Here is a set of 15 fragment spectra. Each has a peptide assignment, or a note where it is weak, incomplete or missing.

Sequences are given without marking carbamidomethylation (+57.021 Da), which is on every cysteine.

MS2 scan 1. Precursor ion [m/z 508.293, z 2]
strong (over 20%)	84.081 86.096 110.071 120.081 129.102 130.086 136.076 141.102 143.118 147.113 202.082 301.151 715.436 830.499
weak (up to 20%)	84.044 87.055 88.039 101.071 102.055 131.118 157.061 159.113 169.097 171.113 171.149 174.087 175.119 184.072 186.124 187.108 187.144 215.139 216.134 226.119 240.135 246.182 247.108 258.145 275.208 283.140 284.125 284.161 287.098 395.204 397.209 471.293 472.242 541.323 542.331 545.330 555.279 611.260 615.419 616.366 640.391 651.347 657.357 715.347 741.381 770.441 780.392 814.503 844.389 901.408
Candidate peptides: unidentified

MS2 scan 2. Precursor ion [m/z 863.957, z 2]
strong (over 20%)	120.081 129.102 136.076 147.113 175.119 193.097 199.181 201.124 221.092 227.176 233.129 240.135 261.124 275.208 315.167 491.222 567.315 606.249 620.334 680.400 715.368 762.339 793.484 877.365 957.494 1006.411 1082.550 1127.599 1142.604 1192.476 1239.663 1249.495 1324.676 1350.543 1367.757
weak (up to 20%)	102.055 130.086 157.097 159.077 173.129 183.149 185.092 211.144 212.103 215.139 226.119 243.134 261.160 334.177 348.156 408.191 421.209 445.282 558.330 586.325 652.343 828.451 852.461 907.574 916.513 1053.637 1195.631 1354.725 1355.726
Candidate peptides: unidentified

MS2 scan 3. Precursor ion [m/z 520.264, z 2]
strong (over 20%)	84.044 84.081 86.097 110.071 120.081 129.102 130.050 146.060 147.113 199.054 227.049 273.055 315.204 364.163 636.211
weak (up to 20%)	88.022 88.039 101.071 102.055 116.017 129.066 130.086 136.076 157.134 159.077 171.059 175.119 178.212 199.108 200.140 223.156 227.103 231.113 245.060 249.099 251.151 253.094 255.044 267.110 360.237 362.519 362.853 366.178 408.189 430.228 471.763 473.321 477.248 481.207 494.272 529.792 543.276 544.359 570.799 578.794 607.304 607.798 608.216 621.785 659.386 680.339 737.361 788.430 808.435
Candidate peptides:
#1 (ac)-SPVHFN(deam)APK - 0.99
Fragment ions: 84.081 -> immonium K-NH3, 102.055 -> a1+, 110.071 -> immonium H, 120.081 -> immonium F, 129.102 -> y1-H2O+, 130.050 -> b1+, 130.086 -> y1-NH3+, 147.113 -> y1+, 199.108 -> a2+, 227.103 -> b2+, 315.204 -> y3+, 430.228 -> y4+

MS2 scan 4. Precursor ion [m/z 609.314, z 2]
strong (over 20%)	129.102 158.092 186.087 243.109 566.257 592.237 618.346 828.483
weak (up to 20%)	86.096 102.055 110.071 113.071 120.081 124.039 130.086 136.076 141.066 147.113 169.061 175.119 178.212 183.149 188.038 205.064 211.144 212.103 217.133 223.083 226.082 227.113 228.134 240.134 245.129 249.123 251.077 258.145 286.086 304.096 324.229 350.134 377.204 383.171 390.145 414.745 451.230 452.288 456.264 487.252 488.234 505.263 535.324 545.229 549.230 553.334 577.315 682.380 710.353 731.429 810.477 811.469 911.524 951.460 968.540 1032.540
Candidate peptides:
#1 NAGM(ox)PILQTEK - 0.99
Fragment ions: 86.096 -> immonium L/I, 102.055 -> immonium E, 129.102 -> y1-H2O+, 130.086 -> y1-NH3+, 147.113 -> y1+, 158.092 -> a2+, 169.061 -> b2-NH3+, 183.149 -> internal PI-CO, 186.087 -> b2+, 205.064 -> internal GM(ox), 211.144 -> internal PI, 226.082 -> b3-NH3+, 243.109 -> b3+, 258.145 -> y2-H2O+, 324.229 -> internal PIL, 377.204 -> y3+, 390.145 -> b4+, 414.745 -> y7++, 452.288 -> internal PILQ, 487.252 -> y4-H2O+, 488.234 -> y4-NH3+, 505.263 -> y4+, 553.334 -> internal PILQT, 577.315 -> p-CH4SO++, 618.346 -> y5+, 682.380 -> internal PILQTE, 731.429 -> y6+, 810.477 -> y7-H2O+, 811.469 -> y7-H2O+ iso1, 828.483 -> y7+, 911.524 -> y8-CH4SO+, 968.540 -> y9-CH4SO+, 1032.540 -> y9+

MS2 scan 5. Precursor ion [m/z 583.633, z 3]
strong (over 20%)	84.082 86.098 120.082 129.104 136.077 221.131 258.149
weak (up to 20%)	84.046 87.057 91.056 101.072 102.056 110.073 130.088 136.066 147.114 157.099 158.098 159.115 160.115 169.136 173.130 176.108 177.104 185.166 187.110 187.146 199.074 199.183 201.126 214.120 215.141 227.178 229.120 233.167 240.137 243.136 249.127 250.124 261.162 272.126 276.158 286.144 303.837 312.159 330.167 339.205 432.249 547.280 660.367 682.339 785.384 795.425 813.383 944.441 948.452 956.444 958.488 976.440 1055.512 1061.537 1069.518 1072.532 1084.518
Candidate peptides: none found

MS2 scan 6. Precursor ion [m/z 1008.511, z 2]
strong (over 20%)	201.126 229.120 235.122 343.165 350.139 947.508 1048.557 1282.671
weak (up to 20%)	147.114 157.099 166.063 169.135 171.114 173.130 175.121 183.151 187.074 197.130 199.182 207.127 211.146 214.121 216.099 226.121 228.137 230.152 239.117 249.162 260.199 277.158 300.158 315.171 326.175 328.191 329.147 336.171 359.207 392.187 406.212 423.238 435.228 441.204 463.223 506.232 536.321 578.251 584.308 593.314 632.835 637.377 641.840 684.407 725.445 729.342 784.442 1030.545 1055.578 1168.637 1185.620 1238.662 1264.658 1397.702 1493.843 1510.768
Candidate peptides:
#1 (ac)-IGEYLDPHTYFTIFTR with an M+1 precursor - 0.99
Fragment ions: 175.121 -> y1+, 187.074 -> internal GE, 201.126 -> internal LD-CO, 207.127 -> internal PH-CO, 229.120 -> internal LD, 235.122 -> internal PH, 239.117 -> internal HT, 249.162 -> internal YL-CO, 277.158 -> internal YL, 326.175 -> internal LDP, 336.171 -> internal PHT, 350.139 -> internal GEY, 392.187 -> internal YLD, 406.212 -> y3-NH3+, 423.238 -> y3+, 463.223 -> internal GEYL, 536.321 -> y4+, 584.308 -> y9-H2O++, 593.314 -> y9++, 632.835 -> y10-H2O++, 637.377 -> y5+, 641.840 -> y10++, 784.442 -> y6+, 947.508 -> y7+, 1030.545 -> y8-H2O+, 1048.557 -> y8+, 1185.620 -> y9+, 1264.658 -> y10-H2O+, 1282.671 -> y10+, 1397.702 -> y11+, 1510.768 -> y12+

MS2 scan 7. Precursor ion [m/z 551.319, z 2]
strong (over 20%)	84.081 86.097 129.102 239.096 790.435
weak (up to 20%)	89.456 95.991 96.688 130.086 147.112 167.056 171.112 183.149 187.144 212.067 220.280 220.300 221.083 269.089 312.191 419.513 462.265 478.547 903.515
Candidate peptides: no peptide assigned

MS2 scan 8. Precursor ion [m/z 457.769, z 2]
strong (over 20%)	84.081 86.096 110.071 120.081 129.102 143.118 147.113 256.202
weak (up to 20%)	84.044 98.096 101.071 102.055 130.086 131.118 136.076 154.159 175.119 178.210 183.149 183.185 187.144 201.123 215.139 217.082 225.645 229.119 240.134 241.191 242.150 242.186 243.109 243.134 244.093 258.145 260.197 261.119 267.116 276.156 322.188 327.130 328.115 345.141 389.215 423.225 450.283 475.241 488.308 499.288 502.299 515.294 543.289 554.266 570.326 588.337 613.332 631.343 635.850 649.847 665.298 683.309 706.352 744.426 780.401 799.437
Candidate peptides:
#1 (ac)-KLEINQK - 0.98
Fragment ions: 84.044 -> immonium E-H2O, 84.081 -> immonium K-NH3, 86.096 -> immonium L/I, 101.071 -> immonium Q, 102.055 -> immonium E, 129.102 -> y1-H2O+, 130.086 -> y1-NH3+, 143.118 -> a1+, 147.113 -> y1+, 256.202 -> a2+, 258.145 -> y2-NH3+, 389.215 -> y3+, 502.299 -> y4+, 613.332 -> y5-H2O+, 631.343 -> y5+, 744.426 -> y6+

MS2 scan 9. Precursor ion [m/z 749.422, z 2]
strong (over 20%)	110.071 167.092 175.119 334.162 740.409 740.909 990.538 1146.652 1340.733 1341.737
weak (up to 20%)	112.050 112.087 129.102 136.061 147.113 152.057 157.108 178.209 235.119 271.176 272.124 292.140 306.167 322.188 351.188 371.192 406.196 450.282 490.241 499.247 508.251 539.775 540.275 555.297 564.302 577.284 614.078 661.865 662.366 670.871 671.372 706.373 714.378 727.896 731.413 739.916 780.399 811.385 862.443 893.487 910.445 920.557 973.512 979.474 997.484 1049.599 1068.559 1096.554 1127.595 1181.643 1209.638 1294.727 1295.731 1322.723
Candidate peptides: unidentified

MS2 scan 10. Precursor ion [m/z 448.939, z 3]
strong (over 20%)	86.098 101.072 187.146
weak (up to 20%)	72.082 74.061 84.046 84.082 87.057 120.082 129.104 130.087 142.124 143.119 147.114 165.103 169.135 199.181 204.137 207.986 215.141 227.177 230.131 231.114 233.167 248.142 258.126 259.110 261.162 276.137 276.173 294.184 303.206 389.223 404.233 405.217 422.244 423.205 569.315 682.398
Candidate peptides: no reliable match

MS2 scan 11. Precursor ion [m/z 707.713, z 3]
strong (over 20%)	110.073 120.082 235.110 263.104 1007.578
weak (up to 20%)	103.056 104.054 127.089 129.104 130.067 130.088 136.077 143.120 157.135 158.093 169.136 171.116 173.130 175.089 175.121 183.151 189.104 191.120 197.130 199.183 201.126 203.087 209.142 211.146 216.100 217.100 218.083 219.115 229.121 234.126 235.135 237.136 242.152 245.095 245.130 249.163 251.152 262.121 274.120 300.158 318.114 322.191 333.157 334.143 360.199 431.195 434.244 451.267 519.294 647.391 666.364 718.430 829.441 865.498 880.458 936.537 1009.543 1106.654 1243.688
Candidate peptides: no peptide assigned

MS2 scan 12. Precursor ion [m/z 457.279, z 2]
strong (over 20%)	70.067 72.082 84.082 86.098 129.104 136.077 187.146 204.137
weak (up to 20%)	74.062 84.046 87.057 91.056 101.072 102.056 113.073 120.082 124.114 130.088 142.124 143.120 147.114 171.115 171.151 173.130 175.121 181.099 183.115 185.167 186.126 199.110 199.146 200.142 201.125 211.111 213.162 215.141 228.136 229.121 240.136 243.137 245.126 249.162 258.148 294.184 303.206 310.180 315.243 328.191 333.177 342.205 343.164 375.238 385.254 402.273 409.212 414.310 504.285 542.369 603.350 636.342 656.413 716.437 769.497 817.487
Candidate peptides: no peptide assigned

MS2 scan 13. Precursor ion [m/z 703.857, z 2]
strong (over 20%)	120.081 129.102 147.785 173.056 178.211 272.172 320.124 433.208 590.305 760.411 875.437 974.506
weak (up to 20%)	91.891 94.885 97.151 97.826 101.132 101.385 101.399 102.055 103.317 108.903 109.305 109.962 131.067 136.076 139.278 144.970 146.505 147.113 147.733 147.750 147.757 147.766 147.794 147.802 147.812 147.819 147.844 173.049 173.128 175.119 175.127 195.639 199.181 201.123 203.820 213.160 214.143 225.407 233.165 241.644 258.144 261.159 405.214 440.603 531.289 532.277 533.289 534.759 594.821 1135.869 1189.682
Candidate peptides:
#1 (ac)-EFIVDGIGFNPR with an M+1 precursor - 0.90
Fragment ions: 102.055 -> immonium E, 120.081 -> immonium F, 175.119 -> y1+, 272.172 -> y2+, 533.289 -> y4+, 590.305 -> y5+, 760.411 -> y7+, 875.437 -> y8+, 974.506 -> y9+

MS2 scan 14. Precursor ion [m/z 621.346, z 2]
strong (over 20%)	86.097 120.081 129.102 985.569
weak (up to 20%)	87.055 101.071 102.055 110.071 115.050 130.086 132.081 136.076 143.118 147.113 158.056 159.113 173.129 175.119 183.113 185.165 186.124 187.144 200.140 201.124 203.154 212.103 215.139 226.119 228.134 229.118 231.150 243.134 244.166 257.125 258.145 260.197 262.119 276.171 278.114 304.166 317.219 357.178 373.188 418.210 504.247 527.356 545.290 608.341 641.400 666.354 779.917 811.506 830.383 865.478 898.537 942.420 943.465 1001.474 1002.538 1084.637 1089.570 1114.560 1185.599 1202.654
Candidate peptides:
#1 (ac)-NVSSGINPIGIK with an M+1 precursor - 0.65
#2 (ac)-N(deam)VSSGINPIGIK - 0.25
Fragment ions under the best match: 86.097 -> immonium L/I, 87.055 -> immonium N, 129.102 -> y1-H2O+, 130.086 -> y1-NH3+, 147.113 -> y1+, 228.134 -> a2+, 258.145 -> internal SGI, 260.197 -> y2+, 317.219 -> y3+, 527.356 -> y5+, 641.400 -> y6+, 811.506 -> y8+, 898.537 -> y9+, 985.569 -> y10+, 1084.637 -> y11+

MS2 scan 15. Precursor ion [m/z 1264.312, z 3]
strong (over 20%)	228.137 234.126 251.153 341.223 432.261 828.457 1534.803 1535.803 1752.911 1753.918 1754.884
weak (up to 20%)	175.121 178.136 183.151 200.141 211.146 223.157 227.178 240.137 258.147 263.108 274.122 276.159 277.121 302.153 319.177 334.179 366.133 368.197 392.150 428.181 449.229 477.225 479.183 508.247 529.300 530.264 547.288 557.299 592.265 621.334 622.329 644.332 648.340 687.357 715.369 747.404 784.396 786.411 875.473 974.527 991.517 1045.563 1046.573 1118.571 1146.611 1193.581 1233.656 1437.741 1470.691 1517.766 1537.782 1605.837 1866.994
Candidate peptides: none found

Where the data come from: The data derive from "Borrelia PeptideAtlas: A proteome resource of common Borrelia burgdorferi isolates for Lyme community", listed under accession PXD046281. The sample analysed here came from Borreliella burgdorferi. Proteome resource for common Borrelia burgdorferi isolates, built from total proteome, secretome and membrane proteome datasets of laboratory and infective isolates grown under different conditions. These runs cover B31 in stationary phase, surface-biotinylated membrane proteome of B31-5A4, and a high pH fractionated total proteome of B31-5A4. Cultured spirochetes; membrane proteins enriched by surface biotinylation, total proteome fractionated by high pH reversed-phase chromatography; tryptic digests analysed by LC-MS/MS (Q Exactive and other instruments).